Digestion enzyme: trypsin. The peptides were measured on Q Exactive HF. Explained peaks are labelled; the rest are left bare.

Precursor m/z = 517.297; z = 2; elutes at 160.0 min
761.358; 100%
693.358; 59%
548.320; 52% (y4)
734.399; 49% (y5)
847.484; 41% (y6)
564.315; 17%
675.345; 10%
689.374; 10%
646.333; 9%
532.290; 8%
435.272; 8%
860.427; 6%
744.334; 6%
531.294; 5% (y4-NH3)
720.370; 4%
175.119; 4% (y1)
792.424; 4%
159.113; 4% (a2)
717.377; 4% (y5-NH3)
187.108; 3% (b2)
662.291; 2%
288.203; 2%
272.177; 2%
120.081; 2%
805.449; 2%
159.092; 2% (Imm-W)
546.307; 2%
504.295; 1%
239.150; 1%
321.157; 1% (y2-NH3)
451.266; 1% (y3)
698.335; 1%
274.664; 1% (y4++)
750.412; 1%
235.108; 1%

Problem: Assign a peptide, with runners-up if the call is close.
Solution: SVIWPLYR, probability 0.99